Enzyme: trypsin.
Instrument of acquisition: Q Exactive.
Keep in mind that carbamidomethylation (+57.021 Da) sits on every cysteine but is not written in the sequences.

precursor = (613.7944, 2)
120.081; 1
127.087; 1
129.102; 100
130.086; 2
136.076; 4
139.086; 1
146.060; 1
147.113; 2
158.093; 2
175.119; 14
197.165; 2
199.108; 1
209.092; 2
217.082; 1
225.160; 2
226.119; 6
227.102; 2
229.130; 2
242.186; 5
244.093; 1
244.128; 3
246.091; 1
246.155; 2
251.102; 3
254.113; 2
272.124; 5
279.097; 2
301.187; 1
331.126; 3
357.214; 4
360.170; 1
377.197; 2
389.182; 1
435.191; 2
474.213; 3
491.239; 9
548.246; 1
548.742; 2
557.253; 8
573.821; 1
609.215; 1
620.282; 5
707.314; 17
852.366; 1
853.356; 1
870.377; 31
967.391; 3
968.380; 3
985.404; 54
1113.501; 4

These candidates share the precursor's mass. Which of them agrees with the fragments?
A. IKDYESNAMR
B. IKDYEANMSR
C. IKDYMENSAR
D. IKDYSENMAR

Answer: D

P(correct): 99%
Ions assigned: immonium Y (136.076), y1-NH3 (158.093), y1 (175.119), int. SE (217.082), b2-NH3 (225.160), y2-NH3 (229.130), b2 (242.186), int. EN (244.093), int. KD (244.128), int. NM (246.091), y2 (246.155), int. YS (251.102), int. DY (279.097), int. SEN (331.126), b3 (357.214), y3-NH3 (360.170), y3 (377.197), y4-NH3 (474.213), y4 (491.239), y9-H2O++ (548.246), y9-NH3++ (548.742), y9++ (557.253), y5 (620.282), y6 (707.314), y7-H2O (852.366), y7-NH3 (853.356), y7 (870.377), y8-H2O (967.391), y8-NH3 (968.380), y8 (985.404), y9 (1113.501)